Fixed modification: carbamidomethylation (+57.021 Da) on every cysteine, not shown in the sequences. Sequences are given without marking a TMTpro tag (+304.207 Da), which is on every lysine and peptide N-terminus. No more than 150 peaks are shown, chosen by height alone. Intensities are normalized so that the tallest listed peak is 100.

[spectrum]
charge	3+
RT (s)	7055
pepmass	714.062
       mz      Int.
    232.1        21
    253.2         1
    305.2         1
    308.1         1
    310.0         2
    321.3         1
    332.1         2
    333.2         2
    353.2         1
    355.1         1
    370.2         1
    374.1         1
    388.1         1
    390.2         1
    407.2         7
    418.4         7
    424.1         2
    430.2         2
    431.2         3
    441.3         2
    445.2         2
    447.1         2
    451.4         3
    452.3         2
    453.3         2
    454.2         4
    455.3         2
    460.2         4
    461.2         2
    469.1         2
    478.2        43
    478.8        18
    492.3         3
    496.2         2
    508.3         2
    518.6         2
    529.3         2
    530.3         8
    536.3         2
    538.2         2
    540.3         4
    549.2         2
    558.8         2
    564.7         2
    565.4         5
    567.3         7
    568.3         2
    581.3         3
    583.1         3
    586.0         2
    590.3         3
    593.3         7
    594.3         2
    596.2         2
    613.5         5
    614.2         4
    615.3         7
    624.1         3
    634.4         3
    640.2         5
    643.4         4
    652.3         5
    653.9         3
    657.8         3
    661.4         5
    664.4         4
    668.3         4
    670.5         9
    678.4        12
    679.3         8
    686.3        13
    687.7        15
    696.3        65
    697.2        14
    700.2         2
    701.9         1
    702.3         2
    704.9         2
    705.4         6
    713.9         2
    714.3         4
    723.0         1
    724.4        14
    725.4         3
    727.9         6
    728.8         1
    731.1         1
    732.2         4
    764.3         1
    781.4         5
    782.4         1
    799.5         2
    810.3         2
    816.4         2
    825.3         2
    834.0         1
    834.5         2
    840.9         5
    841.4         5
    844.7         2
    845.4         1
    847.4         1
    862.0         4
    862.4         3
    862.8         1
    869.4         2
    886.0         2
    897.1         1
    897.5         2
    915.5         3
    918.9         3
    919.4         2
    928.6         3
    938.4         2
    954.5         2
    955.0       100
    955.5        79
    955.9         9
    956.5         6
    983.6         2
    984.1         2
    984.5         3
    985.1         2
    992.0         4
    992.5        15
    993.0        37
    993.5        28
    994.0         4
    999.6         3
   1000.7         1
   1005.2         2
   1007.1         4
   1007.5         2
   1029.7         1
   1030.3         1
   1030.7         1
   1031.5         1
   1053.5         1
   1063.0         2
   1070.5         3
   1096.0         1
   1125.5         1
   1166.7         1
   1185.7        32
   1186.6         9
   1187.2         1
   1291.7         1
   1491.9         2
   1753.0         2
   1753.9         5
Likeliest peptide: ISIYFAADLRPELDGR (confidence 99%)
PTMs: only the fixed ones; Formula: C91[13C]7H155N23[15N]2O28; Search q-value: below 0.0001; Source protein: Monooxygenase (KY5_6676, A0A291QJQ1); Species: Streptomyces formicae
Ion assignments:
ion	m/z
y2+	232.1
b1+	418.4
y4+	460.2
y8++	478.2
b8++	593.3
y6+	686.3
b10++	727.9
b4+	781.4
b4+ iso1	782.4
b12++	840.9
y15++	862.0
b13++	897.5
b5+	928.6
b14++	955.0
y8+	955.5
b15++	983.6
b6+	999.6
b6+ iso1	1000.7
b8+	1185.7
b8+ iso1	1186.6

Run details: The origin of the sample is Streptomyces formicae. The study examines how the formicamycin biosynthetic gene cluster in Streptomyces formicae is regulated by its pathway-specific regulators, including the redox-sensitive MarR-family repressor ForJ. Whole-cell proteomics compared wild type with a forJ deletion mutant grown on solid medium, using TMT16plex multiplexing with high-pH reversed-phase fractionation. Recorded for this sample: material: whole-cell biomass; medium: SFM agar; time: 5 days growth. Protein cleavage by trypsin. The spectra come from Orbitrap Eclipse, and fragmentation was by CID. Low-resolution MS/MS; allow 0.5 m/z on fragment masses.